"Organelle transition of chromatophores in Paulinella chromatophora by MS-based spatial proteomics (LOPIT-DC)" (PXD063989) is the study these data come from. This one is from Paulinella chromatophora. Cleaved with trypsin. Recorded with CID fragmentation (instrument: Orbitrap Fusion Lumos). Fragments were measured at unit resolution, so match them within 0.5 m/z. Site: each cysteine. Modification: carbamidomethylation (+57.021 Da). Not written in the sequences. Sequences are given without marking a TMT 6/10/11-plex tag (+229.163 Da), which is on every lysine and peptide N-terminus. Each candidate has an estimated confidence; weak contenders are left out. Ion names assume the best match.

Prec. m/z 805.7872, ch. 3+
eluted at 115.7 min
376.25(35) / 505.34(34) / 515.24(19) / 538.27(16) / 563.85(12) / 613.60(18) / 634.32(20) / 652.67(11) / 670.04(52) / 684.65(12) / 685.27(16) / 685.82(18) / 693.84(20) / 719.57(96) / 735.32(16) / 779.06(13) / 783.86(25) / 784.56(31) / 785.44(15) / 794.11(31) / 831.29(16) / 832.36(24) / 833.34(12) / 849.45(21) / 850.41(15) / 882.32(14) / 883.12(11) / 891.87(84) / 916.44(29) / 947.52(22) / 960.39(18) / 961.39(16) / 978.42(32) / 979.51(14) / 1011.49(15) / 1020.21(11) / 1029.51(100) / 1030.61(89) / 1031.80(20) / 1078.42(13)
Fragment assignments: 1029.51: b7, 719.57: b11(2+), 891.87: b14(2+), 670.04: b10(2+), 376.25: y1, 505.34: y2, 978.42: y6, 916.44: b6, 783.86: b12(2+), 849.45: y5, 693.84: y10(2+), 634.32: y3, 613.60: b9(2+), 735.32: y4, 979.51: y6 iso1, 563.85: b8(2+), 1020.21: y16(2+)
Possible identities: {"M[+15.9949]IEPSIIPVLVENTEEK": 0.98}
Elemental formula: C102[13C]8H185N21[15N]2O34S | Share of listed intensity explained: 57% | Backbone bonds with an ion: 12 of 16 | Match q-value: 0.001 | From protein: NAD(P)H-quinone oxidoreductase subunit J, organellar chromatophore (ndhJ, B1X4R3) | Location: 1-17